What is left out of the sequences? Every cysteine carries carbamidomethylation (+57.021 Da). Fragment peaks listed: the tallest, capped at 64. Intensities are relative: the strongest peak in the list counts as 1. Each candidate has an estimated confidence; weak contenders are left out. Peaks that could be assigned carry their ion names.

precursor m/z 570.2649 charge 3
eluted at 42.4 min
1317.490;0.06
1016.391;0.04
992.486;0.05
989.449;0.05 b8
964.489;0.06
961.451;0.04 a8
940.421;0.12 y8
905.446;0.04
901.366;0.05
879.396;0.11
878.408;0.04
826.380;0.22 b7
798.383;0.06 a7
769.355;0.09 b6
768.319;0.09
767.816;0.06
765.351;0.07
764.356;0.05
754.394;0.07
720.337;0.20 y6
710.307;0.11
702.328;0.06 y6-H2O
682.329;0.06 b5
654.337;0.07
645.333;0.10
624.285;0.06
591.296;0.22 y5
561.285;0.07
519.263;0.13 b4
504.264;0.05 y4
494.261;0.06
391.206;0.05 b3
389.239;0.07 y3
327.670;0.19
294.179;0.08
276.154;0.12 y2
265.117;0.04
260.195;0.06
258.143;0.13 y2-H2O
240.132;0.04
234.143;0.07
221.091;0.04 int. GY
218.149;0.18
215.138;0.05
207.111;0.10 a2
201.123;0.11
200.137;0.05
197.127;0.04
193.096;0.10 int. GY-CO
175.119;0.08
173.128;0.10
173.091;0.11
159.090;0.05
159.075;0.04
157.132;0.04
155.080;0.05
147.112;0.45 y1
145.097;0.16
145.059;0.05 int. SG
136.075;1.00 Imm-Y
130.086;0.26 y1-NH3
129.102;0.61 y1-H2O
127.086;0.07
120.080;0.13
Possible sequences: {"AYRQYSGYESDIEK": "confident, 99%"}
Modifications: none
Molecular formula: C75H109N19O27
Mass error: -0.7 ppm
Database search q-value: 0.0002
Neutral mass: 1707.773 Da
Order taken from the database: A1-R3

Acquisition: Proteolytic enzyme: trypsin. Mass spectrometer: Q Exactive Plus. Fragmentation method: HCD.